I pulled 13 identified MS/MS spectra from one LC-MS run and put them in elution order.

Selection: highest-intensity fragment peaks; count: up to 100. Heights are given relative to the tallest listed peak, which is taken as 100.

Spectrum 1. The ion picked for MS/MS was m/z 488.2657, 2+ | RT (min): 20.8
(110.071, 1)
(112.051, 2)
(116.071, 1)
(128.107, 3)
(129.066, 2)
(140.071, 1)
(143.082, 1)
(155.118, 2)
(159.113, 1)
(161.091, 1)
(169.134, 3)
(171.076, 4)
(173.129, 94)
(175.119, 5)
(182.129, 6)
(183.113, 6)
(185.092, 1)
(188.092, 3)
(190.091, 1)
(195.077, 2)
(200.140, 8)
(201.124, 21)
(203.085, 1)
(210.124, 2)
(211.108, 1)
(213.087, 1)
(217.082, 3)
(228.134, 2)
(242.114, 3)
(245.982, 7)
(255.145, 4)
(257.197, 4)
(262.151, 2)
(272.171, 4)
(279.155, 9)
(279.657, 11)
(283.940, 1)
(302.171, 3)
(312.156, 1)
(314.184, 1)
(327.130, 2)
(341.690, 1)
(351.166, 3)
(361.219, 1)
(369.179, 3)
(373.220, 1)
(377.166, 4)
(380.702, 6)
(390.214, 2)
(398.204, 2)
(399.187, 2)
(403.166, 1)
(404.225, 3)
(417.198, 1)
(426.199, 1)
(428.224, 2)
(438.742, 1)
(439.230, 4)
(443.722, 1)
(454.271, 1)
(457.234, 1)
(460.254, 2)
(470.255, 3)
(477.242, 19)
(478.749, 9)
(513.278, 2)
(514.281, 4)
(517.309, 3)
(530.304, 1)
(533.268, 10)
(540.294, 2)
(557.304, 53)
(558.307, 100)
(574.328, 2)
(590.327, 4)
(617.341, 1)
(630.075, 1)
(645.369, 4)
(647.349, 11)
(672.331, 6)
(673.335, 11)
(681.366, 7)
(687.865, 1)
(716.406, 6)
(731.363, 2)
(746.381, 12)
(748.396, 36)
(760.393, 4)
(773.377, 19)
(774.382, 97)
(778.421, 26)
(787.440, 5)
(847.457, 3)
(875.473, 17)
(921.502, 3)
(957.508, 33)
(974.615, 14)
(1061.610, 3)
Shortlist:
1. QVTGISQSR: probable, 90%
Peak assignments:
- y1, 175.119
- a2, 200.140
- b2-H2O, 210.124
- b2-NH3, 211.108
- b2, 228.134
- y2, 262.151
- b3-NH3, 312.156
- b4-NH3, 369.179
- y3, 390.214
- y4, 477.242
- y5, 590.327
- y6, 647.349
- y7-NH3, 731.363
- y7, 748.396
- y8, 847.457

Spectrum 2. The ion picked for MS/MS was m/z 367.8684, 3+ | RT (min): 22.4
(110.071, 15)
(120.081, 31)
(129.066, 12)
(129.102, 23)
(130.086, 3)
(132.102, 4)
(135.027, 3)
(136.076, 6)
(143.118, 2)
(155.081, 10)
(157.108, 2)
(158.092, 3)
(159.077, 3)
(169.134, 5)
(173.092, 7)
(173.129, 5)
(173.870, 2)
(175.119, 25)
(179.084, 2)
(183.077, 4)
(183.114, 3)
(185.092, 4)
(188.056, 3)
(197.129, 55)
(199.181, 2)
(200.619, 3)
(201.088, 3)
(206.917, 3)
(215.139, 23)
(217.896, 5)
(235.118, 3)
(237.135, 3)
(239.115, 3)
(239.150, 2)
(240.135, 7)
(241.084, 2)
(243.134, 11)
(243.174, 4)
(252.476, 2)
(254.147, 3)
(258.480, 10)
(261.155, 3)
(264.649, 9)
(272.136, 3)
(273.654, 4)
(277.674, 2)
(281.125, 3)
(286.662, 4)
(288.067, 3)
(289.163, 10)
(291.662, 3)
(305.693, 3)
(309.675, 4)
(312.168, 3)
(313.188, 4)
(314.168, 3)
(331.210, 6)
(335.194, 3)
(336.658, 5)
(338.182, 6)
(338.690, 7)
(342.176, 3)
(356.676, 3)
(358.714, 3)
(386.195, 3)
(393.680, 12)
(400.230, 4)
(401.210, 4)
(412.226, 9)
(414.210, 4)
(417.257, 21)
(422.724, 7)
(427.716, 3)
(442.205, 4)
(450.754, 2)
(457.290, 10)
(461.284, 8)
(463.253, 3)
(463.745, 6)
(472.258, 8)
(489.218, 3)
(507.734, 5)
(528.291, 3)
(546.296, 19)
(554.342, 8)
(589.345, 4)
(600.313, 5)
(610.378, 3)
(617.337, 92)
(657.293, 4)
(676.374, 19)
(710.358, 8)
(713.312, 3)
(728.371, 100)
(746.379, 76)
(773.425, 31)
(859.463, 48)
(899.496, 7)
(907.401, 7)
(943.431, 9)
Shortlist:
1. EIIEAEKNR: confident, 99%
Peak assignments:
- y1-H2O, 157.108
- y1-NH3, 158.092
- internal EA-CO, 173.092
- y1, 175.119
- internal EA-H2O, 183.077
- y3-NH3²⁺, 200.619
- internal EA, 201.088
- a2, 215.139
- b2, 243.134
- y4-H2O²⁺, 264.649
- y2-NH3, 272.136
- y4²⁺, 273.654
- y2, 289.163
- y3-NH3, 400.230
- y3, 417.257
- y4-H2O, 528.291
- y4, 546.296
- y5-NH3, 600.313
- y5, 617.337
- y6-H2O, 728.371
- y6, 746.379
- y7, 859.463

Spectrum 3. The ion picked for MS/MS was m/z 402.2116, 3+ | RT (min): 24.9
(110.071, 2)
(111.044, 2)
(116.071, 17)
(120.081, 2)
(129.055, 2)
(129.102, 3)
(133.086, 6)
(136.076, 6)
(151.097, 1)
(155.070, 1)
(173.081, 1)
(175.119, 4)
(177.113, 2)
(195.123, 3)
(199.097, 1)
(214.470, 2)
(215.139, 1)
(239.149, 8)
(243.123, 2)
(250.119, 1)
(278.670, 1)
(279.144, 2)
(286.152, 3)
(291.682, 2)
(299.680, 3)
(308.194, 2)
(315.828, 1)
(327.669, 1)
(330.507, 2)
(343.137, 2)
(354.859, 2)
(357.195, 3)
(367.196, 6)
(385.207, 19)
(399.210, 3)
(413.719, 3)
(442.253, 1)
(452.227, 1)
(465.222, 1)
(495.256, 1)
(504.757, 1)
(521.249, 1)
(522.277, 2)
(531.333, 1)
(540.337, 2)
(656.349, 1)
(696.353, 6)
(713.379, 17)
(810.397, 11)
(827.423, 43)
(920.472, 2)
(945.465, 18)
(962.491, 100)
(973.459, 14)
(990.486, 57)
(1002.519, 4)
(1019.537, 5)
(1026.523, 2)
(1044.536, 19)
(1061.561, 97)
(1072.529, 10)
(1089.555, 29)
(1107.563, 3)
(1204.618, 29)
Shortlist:
1. RERRDNYVP: confident, 99%
Peak assignments:
- y1, 116.071
- imm Y, 136.076
- y2, 215.139
- b2, 286.152
- b4²⁺, 299.680
- b5²⁺, 357.195
- b3, 442.253
- b5-NH3, 696.353
- b5, 713.379
- b6-NH3, 810.397
- b6, 827.423
- a7, 962.491
- b7-NH3, 973.459
- b7, 990.486
- a8, 1061.561
- b8-NH3, 1072.529
- b8, 1089.555
- precursor, 1204.618

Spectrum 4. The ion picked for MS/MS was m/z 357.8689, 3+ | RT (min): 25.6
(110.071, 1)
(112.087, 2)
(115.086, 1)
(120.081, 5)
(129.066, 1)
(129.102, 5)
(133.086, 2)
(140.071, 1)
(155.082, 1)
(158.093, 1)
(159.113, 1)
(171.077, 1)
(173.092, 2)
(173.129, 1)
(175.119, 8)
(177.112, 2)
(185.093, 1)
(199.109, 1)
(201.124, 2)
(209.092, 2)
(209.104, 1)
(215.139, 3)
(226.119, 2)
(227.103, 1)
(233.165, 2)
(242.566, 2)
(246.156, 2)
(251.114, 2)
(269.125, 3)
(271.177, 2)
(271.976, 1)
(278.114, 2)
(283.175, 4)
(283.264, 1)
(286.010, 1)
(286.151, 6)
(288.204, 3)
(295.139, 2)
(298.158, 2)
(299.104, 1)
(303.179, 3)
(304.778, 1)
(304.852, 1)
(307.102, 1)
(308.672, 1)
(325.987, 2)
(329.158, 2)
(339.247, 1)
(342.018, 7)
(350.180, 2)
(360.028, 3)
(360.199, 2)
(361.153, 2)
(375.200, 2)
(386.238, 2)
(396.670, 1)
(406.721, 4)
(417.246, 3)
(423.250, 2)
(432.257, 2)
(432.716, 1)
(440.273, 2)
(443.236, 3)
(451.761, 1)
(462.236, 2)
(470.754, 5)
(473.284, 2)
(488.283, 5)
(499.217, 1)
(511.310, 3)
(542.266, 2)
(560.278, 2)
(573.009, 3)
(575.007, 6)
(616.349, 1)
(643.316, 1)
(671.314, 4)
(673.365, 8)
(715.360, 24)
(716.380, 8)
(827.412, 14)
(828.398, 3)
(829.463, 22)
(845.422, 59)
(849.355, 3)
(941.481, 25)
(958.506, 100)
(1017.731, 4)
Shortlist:
1. IERGQAERL: confident, 99%
Peak assignments:
- imm R-NH3, 112.087
- a2, 215.139
- y2-NH3, 271.177
- internal ER, 286.151
- y2, 288.204
- y5²⁺, 308.672
- y7-NH3²⁺, 406.721
- y3, 417.246
- b8-NH3²⁺, 462.236
- b8²⁺, 470.754
- y4, 488.283
- y5, 616.349
- y6, 673.365
- y7, 829.463
- y8-NH3, 941.481
- y8, 958.506

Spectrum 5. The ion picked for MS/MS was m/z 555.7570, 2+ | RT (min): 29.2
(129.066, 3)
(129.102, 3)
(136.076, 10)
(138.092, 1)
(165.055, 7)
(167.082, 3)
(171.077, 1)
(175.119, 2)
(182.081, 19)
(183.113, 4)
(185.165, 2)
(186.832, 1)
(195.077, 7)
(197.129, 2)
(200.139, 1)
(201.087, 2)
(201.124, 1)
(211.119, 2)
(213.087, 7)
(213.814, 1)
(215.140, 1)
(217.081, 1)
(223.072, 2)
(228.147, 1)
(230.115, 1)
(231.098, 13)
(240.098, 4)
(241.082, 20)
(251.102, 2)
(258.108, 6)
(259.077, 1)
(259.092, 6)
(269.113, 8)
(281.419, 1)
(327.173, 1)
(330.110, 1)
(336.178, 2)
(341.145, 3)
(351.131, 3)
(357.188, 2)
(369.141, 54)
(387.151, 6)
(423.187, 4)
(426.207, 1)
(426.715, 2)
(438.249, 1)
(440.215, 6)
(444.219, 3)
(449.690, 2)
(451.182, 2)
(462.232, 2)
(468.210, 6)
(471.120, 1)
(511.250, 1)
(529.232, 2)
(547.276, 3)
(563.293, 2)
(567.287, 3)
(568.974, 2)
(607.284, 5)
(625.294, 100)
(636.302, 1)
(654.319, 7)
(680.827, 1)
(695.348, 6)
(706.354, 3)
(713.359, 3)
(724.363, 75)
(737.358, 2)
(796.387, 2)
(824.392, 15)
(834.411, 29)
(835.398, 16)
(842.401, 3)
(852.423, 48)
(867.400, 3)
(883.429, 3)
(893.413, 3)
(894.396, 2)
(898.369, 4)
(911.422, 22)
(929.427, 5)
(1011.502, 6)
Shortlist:
1. EEQVARESY: confident, 99%
Peak assignments:
- imm Y, 136.076
- y1, 182.081
- internal ES, 217.081
- internal AR, 228.147
- internal EQ-CO, 230.115
- a2, 231.098
- internal EQ-H2O, 240.098
- b2-H2O, 241.082
- y2-H2O, 251.102
- internal EQ, 258.108
- b2, 259.092
- y2, 269.113
- internal ARE, 357.188
- b3-H2O, 369.141
- b3, 387.151
- y7²⁺, 426.715
- internal ARES, 444.219
- b4-H2O, 468.210
- y5-H2O, 607.284
- y5, 625.294
- b6-H2O, 695.348
- y6-H2O, 706.354
- b6, 713.359
- y6, 724.363
- b7-H2O, 824.392
- y7-H2O, 834.411
- y7-NH3, 835.398
- b7, 842.401
- y7, 852.423
- b8-H2O, 911.422
- b8, 929.427

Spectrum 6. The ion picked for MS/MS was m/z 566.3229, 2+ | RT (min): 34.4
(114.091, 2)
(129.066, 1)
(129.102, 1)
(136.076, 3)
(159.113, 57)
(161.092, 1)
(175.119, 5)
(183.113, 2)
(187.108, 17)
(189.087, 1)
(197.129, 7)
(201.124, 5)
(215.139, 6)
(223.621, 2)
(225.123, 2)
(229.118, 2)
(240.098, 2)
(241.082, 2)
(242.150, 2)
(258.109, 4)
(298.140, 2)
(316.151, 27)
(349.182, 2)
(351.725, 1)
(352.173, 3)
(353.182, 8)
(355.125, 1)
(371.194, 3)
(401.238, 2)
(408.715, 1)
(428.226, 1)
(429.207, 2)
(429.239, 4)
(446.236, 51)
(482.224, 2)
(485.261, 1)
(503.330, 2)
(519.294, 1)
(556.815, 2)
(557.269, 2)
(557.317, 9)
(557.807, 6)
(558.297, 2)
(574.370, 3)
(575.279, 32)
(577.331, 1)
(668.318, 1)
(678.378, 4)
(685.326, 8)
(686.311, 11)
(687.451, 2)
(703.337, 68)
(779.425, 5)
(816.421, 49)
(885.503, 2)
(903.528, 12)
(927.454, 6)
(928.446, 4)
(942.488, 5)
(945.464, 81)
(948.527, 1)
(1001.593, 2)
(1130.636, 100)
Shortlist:
1. EVSELATVKR: probable, 90%
Peak assignments:
- y1, 175.119
- a2, 201.124
- b2, 229.118
- b3-H2O, 298.140
- b3, 316.151
- y4, 503.330
- precursor-H2O²⁺, 557.317
- precursor-NH3²⁺, 557.807
- y5, 574.370
- y6, 687.451
- y8, 903.528
Another precursor seems to contribute: SVEIQEPSSR (2+, m/z 566.29): b2 187.108, y3 349.182, y4 446.236, y5 575.279, y6 703.337, y7 816.421, y8 945.464

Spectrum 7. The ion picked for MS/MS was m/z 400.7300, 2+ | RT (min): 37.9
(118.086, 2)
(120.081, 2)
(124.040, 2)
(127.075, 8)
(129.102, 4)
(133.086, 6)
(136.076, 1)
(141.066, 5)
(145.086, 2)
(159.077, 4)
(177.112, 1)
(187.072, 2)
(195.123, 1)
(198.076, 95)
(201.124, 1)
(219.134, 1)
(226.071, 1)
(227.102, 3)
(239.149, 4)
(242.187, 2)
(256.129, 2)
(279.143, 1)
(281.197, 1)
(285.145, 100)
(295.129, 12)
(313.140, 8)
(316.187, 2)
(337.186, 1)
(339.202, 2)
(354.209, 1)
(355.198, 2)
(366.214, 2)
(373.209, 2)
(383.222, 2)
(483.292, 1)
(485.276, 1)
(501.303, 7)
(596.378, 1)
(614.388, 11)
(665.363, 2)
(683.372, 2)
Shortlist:
1. GEIKGPTV: probable, 90%
Peak assignments:
- y1, 118.086
- a2, 159.077
- b2, 187.072
- y2-H2O, 201.124
- y2, 219.134
- y3, 316.187
- y4-H2O, 355.198
- y4, 373.209
- y5-H2O, 483.292
- b5, 485.276
- y5, 501.303
- y6-H2O, 596.378
- y6, 614.388
- b7-H2O, 665.363
- b7, 683.372

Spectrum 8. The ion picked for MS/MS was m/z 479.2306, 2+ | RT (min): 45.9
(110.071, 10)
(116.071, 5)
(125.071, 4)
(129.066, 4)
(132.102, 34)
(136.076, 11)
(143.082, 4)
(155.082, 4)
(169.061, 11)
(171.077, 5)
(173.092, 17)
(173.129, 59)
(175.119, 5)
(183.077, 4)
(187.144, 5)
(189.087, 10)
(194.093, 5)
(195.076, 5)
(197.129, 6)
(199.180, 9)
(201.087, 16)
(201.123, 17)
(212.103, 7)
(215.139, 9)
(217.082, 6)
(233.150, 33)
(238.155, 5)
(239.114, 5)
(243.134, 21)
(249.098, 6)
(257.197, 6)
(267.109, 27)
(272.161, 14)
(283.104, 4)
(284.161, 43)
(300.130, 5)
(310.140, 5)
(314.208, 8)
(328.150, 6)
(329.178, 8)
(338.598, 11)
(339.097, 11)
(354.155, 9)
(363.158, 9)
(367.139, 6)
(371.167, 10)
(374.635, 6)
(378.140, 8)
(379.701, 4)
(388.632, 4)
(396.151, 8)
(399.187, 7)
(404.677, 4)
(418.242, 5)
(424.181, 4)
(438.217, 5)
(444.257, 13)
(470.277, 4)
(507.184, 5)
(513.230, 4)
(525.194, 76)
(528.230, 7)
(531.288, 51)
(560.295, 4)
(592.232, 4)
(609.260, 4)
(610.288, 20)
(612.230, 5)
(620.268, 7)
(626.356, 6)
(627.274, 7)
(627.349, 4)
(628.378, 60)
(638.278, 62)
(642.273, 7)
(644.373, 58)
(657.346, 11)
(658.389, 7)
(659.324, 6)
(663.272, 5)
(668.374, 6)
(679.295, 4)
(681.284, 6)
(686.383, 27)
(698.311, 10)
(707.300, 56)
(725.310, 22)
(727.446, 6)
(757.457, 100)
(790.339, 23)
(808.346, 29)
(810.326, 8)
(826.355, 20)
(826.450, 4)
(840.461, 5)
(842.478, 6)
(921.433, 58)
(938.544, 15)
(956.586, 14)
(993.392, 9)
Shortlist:
1. HEEEISTL: confident, 99%
Peak assignments:
- imm H, 110.071
- y1, 132.102
- y2-H2O, 215.139
- y2, 233.150
- a2, 239.114
- b2-H2O, 249.098
- b2, 267.109
- b6-H2O²⁺, 354.155
- b6²⁺, 363.158
- b3-H2O, 378.140
- b3, 396.151
- b7-H2O²⁺, 404.677
- b4-H2O, 507.184
- b4, 525.194
- a5, 610.288
- b5-H2O, 620.268
- b5, 638.278
- b6-H2O, 707.300
- b6, 725.310
- b7-H2O, 808.346
- b7, 826.355
Another precursor seems to contribute: GQNPTEAEL (2+, m/z 479.73): b3 300.130, b6 627.274, y6 659.324, b7 698.311

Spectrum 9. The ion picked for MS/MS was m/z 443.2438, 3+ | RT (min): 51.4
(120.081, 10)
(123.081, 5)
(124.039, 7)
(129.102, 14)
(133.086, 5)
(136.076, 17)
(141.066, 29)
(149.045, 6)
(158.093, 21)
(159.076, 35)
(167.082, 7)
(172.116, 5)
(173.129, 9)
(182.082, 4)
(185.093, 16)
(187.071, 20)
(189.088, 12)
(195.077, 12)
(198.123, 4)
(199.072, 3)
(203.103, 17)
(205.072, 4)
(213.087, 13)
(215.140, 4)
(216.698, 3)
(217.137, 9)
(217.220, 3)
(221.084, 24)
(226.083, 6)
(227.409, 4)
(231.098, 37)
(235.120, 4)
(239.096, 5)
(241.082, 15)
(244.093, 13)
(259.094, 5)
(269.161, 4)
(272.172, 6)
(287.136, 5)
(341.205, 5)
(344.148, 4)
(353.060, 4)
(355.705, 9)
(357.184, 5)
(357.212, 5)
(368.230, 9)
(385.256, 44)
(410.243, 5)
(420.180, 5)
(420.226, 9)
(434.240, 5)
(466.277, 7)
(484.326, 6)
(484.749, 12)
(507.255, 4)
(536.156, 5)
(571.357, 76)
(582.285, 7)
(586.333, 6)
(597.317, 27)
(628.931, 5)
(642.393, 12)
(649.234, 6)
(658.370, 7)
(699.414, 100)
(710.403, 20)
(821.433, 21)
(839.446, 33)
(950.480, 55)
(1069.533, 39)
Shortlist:
1. KEPELLEPIPY: probable, 90%
Peak assignments:
- imm Y, 136.076
- y1, 182.082
- b6²⁺, 355.705
- b7²⁺, 420.226
- b5, 597.317
- b6, 710.403
- b7-H2O, 821.433
- b7, 839.446

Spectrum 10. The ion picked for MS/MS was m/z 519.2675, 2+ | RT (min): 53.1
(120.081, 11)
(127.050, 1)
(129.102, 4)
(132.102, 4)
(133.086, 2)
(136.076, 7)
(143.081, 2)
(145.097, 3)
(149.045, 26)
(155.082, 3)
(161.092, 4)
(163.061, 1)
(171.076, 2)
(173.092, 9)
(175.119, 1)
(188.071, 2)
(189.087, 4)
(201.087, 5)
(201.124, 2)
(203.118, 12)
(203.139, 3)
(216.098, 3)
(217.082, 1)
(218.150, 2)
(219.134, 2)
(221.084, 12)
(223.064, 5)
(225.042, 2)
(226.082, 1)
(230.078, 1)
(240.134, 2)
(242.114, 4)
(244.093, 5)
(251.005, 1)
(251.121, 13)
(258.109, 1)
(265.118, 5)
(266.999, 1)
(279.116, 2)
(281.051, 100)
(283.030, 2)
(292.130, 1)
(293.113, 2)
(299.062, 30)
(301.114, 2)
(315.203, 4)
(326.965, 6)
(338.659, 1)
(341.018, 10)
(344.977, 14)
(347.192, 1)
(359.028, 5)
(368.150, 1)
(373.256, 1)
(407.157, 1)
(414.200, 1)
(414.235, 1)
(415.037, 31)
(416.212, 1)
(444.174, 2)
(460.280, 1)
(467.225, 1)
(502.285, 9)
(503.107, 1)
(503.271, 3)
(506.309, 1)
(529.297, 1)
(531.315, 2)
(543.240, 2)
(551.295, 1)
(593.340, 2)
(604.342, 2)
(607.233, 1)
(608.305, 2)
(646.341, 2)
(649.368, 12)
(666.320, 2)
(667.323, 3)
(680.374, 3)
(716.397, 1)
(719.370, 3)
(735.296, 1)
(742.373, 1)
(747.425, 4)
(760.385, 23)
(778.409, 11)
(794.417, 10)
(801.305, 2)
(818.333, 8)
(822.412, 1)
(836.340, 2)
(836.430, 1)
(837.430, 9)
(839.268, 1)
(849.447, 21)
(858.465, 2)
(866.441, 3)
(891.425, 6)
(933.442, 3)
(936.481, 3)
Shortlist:
1. TSAEFEVVR: confident, 99%
Peak assignments:
- imm F, 120.081
- a2, 161.092
- b2-H2O, 171.076
- y1, 175.119
- b2, 189.087
- b3-H2O, 242.114
- y3, 373.256
- y5, 649.368
- y6, 778.409
- y7, 849.447
- y8, 936.481
Another precursor seems to contribute: AEGLDTQRF (2+, m/z 518.76): b2 201.087, b3 258.109, y4 551.295, y5 666.320, y7 836.430

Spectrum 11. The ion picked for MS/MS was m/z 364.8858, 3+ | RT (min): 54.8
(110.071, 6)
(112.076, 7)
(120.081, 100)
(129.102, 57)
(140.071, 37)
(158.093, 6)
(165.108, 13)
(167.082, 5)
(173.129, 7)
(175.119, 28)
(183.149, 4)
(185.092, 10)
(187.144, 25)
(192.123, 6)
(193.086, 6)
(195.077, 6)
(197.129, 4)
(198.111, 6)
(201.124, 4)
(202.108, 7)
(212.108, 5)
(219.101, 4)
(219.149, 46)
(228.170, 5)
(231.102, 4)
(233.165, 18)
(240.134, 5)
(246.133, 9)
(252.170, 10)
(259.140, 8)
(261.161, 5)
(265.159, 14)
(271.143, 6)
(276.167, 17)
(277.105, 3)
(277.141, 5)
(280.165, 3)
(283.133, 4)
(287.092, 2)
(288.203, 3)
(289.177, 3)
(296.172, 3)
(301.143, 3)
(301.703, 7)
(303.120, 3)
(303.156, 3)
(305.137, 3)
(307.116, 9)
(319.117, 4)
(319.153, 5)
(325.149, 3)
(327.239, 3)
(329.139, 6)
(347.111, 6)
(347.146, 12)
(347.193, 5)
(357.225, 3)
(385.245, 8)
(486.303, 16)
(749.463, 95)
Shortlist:
1. ETIFVKVTR: confident, 99%
Peak assignments:
- imm F, 120.081
- y1-NH3, 158.093
- internal VT-CO, 173.129
- y1, 175.119
- internal VT, 201.124
- internal VK, 228.170
- internal IF-CO, 233.165
- y4²⁺, 252.170
- y2-NH3, 259.140
- internal IF, 261.161
- y2, 276.167
- y5²⁺, 301.703
- internal VKV, 327.239
- y3-H2O, 357.225
- y4-NH3, 486.303
- y6, 749.463

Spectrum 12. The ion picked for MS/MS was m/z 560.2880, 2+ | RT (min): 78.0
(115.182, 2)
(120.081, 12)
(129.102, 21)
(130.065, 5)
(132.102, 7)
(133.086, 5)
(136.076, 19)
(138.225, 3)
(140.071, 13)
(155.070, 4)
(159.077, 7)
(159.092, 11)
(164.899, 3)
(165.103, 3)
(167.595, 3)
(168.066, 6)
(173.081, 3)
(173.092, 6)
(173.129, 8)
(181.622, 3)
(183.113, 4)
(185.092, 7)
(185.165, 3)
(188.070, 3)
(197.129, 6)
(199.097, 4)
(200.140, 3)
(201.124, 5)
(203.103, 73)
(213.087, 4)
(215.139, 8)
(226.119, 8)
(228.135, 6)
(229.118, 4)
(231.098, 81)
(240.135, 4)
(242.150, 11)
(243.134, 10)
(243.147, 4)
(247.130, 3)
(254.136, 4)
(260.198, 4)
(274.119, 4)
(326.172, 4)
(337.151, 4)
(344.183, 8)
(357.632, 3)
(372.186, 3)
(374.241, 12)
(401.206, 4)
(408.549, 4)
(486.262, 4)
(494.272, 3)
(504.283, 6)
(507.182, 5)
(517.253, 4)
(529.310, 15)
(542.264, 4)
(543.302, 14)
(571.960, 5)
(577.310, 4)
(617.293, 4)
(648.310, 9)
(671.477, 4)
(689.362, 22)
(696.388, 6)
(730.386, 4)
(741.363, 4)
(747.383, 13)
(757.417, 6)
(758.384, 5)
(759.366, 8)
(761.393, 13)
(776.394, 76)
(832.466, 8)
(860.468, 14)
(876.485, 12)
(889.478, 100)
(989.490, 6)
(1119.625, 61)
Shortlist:
1. TEISWENKL: confident, 99%
Peak assignments:
- y1, 132.102
- imm W, 159.092
- internal IS-CO, 173.129
- internal IS-H2O, 183.113
- internal IS, 201.124
- a2, 203.103
- b2-H2O, 213.087
- internal EI-CO, 215.139
- b2, 231.098
- internal EI, 243.134
- internal NK, 243.147
- y2, 260.198
- internal SW, 274.119
- b3-H2O, 326.172
- b3, 344.183
- internal ENK, 372.186
- y3, 374.241
- b5, 617.293
- y5, 689.362
- y6-H2O, 758.384
- y6-NH3, 759.366
- y6, 776.394
- y7, 889.478

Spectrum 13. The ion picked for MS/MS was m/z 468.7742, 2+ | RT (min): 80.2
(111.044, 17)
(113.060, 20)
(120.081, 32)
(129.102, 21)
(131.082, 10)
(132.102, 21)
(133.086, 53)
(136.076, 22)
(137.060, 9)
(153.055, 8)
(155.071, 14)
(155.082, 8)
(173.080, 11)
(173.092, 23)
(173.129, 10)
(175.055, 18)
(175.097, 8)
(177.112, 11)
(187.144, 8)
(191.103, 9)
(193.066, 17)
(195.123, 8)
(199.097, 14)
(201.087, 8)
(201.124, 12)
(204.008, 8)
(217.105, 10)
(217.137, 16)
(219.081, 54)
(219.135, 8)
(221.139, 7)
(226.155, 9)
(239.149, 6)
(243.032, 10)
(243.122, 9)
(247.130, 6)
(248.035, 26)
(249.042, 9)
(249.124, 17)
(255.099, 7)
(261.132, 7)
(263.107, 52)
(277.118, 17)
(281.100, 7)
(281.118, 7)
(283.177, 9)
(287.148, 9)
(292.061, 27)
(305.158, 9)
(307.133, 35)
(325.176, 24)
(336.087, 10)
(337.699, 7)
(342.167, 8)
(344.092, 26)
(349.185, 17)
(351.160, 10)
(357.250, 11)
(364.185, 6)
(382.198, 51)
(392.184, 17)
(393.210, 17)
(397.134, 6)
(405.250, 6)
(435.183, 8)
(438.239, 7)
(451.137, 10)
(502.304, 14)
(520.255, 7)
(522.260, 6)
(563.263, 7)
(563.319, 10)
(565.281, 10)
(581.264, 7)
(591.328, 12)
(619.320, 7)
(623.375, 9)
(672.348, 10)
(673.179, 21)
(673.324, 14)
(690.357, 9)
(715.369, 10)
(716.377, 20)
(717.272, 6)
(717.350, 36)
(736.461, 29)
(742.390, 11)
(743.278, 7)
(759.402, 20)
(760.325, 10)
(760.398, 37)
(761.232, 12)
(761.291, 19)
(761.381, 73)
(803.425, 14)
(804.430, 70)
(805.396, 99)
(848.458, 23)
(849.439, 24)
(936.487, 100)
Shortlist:
1. AEIKIYSL: probable, 90%
Peak assignments:
- y1, 132.102
- imm Y, 136.076
- a2, 173.092
- b2, 201.087
- y2-H2O, 201.124
- y2, 219.135
- y3-H2O, 364.185
- y3, 382.198
- y5, 623.375
- y6, 736.461

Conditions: Species sampled: Homo sapiens. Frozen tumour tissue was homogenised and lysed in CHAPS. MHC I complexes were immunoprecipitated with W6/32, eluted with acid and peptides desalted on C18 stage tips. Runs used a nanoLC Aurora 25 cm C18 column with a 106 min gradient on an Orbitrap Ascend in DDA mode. Sample details: material: primary tumor tissue (colon); clinical group: colorectal adenocarcinoma; extract: HLA class I peptides (W6/32 immunoprecipitation). Digestion enzyme: none used. Data acquired on Orbitrap Ascend.